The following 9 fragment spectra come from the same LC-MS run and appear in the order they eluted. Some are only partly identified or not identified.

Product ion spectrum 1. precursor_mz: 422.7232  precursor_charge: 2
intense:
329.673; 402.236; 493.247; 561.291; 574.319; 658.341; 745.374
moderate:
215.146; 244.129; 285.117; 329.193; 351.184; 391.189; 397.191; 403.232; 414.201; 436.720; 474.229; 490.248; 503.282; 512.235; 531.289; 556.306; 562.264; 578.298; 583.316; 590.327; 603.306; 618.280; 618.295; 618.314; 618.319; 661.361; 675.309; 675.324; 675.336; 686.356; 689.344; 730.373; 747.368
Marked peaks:
m/z 244.129: y_2-H2O
m/z 329.673: y_6²⁺
m/z 391.189: y_3
m/z 490.248: y_4
m/z 512.235: PAVED internal
m/z 561.291: y_5
m/z 583.316: b_6
m/z 658.341: y_6
m/z 745.374: y_7
Peptide candidates:
#1 VSPAVEDK - probable, 95%

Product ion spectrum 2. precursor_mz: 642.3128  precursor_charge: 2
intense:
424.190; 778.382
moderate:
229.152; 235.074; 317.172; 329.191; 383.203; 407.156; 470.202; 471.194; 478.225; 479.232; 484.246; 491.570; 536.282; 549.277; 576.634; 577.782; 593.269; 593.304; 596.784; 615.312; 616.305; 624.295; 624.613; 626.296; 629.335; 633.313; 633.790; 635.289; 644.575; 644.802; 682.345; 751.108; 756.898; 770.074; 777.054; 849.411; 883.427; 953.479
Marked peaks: no assignments
Peptide candidates: not identified

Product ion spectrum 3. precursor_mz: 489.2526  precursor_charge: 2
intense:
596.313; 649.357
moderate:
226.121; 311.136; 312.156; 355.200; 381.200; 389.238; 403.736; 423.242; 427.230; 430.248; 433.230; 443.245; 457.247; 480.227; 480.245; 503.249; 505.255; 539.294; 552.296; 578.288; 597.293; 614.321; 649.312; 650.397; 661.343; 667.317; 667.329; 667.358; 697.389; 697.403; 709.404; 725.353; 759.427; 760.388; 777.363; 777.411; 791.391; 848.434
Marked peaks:
m/z 311.136: b_3-H2O
m/z 389.238: y_3
m/z 480.245: parent-H2O²⁺
m/z 503.249: PYLE internal
m/z 552.296: y_4
m/z 649.357: y_5
m/z 760.388: y_6-NH3
m/z 777.411: y_6
m/z 848.434: y_7
Peptide candidates:
#1 EAQPYLEK - probable, 95%

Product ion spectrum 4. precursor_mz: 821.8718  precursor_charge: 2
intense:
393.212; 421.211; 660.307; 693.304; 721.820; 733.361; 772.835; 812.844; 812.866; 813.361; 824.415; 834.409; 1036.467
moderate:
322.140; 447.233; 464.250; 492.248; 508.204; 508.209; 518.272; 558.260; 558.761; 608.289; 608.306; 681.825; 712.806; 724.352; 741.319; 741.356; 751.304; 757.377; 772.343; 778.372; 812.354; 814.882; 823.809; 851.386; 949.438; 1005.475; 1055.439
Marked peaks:
m/z 322.140: TGY internal
m/z 393.212: a_4
m/z 421.211: b_4
m/z 447.233: y_3
m/z 464.250: a_5
m/z 492.248: b_5
m/z 518.272: y_4
m/z 693.304: y_13²⁺
m/z 712.806: y_14-H2O²⁺
m/z 721.820: y_14²⁺
m/z 733.361: y_7
m/z 772.343: y_15²⁺
m/z 812.866: parent-H2O²⁺
m/z 813.361: parent-NH3²⁺
m/z 834.409: y_8
m/z 949.438: y_9
m/z 1036.467: y_10
Peptide candidates:
#1 VTGYADSDTGSAAWNK - secure, 99%

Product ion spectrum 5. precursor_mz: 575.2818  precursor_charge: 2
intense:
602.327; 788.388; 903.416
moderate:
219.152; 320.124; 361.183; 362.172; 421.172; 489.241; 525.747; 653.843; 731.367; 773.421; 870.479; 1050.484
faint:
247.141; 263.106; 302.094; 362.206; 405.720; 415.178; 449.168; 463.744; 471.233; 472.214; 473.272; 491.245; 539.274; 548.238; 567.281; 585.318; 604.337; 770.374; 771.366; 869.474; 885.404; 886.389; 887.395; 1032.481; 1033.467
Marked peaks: no assignments
Peptide candidates: unidentified

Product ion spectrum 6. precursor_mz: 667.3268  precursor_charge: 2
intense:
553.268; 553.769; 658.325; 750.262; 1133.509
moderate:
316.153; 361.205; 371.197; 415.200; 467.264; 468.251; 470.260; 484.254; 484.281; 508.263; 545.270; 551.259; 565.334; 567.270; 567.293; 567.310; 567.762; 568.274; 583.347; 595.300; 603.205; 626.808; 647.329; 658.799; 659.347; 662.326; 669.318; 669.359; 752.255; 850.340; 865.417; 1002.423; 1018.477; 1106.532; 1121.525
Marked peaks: no assignments
Peptide candidates: not identified

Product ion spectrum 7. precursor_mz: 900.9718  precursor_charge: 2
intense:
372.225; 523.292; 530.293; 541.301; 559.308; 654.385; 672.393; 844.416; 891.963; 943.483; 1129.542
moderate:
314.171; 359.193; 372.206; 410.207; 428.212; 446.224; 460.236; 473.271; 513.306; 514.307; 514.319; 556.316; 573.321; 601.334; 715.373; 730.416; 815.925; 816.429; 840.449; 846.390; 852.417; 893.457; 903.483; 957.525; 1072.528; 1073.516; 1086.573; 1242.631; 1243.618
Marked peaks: no assignments
Peptide candidates: unknown

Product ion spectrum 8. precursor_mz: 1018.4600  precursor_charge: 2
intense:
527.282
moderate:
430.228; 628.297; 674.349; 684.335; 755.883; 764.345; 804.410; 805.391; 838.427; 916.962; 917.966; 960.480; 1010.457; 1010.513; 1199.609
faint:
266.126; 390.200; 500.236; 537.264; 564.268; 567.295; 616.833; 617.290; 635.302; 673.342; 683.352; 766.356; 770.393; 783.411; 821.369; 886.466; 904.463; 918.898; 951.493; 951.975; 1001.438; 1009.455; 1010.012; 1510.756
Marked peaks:
m/z 390.200: y_3
m/z 537.264: y_4
m/z 564.268: b_5
m/z 617.290: b_6-H2O
m/z 635.302: b_6
m/z 684.335: y_5
m/z 764.345: b_7
m/z 783.411: y_6
m/z 821.369: b_8
m/z 1009.455: parent-H2O²⁺
Peptide candidates:
#1 VTFTDAEGTDSEVFFNEK - probable, 90%

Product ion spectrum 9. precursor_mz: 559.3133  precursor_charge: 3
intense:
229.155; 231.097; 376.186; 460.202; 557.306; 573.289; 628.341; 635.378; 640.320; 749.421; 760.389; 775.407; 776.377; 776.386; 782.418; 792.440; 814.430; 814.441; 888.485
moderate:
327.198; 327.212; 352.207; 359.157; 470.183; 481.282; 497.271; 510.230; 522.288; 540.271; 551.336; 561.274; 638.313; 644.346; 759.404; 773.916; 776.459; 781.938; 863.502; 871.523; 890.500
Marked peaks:
m/z 229.155: y_2-NH3
m/z 359.157: DKD internal
m/z 376.186: FEV internal
m/z 460.202: TDKD internal
m/z 522.288: y_4
m/z 573.289: b_5
m/z 635.378: y_5
m/z 749.421: y_6
m/z 814.430: b_7
Peptide candidates:
#1 ITDKDIQINIFEVK - probable, 90%

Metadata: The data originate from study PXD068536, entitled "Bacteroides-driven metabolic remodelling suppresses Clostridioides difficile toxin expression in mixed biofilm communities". In terms of species, the sample is from Phocaeicola dorei CL02T00C15. Recorded for this sample: strain: CL02T00C15; medium: SAB+ broth. Digestion was done with trypsin. What were the spectra measured on? timsTOF Pro.